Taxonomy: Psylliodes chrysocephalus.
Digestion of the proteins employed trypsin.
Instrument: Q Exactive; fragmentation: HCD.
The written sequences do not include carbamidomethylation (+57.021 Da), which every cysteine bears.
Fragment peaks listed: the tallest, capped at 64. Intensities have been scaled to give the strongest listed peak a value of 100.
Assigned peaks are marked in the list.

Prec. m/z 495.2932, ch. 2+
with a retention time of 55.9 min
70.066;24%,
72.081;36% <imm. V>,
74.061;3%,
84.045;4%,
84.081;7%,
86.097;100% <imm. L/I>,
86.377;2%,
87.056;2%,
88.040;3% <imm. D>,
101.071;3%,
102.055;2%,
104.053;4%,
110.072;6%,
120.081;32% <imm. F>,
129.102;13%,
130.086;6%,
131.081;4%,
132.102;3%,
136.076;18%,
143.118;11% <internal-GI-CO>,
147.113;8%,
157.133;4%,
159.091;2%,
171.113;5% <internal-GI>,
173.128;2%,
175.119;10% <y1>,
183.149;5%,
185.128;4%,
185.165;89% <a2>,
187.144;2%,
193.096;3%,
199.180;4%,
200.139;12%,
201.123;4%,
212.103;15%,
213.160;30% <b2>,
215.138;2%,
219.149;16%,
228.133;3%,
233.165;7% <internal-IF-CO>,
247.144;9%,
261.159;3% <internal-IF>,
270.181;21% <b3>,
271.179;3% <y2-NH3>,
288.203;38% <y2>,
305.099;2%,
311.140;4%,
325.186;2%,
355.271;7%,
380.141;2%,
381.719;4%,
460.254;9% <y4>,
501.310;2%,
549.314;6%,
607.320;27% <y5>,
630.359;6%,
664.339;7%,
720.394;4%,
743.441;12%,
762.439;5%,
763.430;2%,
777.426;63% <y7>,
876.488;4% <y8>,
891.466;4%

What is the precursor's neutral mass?
M = (m/z − 1.00728) × 2 = 988.572 Da.

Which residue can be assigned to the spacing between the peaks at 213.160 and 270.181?
The residue matching the gap of 57.021 is glycine (G), residue mass 57.021.

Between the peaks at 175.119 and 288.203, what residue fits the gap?
Delta = 113.084; match: leucine or isoleucine (L/I) (residue mass 113.084).

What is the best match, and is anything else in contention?
LVGIFGDLR
Conf.: confident

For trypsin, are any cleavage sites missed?
No missed cleavages.

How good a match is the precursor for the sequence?
Compared with the calculated m/z (495.2926), the error amounts to +1.3 ppm.

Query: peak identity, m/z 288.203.
m/z 288.203 is y2: the last 2 residues (LR), charge 1+.

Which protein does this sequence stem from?
von Willebrand factor A domain-containing protein 8 (PSYICH_LOCUS13391, A0A9P0GGN8), residues 902 to 910.